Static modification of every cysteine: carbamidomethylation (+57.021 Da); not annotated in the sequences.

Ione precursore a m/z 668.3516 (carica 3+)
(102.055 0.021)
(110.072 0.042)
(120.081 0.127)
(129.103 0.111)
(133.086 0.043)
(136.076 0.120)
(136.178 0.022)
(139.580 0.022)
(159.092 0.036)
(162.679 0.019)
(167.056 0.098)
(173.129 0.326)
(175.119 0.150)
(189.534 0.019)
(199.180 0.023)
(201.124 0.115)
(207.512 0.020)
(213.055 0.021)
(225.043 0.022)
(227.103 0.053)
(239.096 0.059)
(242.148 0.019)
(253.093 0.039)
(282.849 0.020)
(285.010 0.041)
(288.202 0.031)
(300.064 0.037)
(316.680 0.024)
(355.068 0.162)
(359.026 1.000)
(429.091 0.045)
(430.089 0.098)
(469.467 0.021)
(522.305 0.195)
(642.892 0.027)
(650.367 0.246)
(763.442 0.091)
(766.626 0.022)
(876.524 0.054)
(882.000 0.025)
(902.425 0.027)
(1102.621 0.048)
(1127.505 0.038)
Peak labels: 175.119 [y1], 288.202 [y2], 522.305 [y4], 650.367 [y5], 763.442 [y6], 876.524 [y7], 1102.621 [y9], 201.124 [b2], 1127.505 [b9], 173.129 [a2], 102.055 [E immonium], 110.072 [H immonium], 136.076 [Y immonium], 159.092 [W immonium]
ID: TVYVHDWPELLQYALR (99%)
PTMs: none
Elemental formula: C95H139N23O25
Precursor mass error: +0.9 ppm
Explained intensity: 40%
Backbone bonds with an ion: 8 of 15
Measured neutral mass: 2002.033 Da
Residues whose order the peaks leave open: T1-V2, Y3-W7, P8-E9, Y13-A14

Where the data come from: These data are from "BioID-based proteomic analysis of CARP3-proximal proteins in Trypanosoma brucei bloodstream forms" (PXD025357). Organism: Trypanosoma brucei. Proteins were cut into peptides with trypsin. For these measurements the instrument was Q Exactive. These are deconvoluted peaks, so an ion of higher charge, the precursor included, can appear at its 1+ m/z.